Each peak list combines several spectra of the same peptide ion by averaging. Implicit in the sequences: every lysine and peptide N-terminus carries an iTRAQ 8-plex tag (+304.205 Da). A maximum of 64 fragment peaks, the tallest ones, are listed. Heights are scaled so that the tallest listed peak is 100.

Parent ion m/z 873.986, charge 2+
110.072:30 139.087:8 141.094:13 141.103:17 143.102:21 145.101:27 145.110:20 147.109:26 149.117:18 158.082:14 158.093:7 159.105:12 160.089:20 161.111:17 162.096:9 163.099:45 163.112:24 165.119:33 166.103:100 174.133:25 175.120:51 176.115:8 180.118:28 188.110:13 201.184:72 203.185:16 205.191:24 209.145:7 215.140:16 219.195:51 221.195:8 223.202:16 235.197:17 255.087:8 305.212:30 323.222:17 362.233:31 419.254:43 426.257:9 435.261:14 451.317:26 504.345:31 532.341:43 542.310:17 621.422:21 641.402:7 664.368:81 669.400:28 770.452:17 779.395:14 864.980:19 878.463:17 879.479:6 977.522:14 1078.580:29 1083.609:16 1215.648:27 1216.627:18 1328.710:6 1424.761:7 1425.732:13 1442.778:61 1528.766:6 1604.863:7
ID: GGLHTVVDSTTLSR
Reliability: 99%
Formula: C67[13C]7H127N22[15N]O25
Share of listed intensity explained: 38%
From protein: HTH-type transcriptional regulator HdfR (hdfR, P0A8R9)
Position in protein: 237-250
Taxon: Escherichia coli
Stretches of unproven order: S9-S13
Explained peaks: immonium H 110.072, y1-NH3 158.093, y1 175.120, whole tag 305.212, b1 362.233, b2 419.254, a3 504.345, b3 532.341, b8++ 542.310, a4 641.402, y6 664.368, b4 669.400, b5 770.452, y7 779.395, precursor-H2O++ 864.980, y8 878.463, y8 isotope 879.479, y9 977.522, y10 1078.580, b8 1083.609, y11 1215.648, y12 1328.710

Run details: The sample material stems from Escherichia coli. Peptides were fragmented with HCD.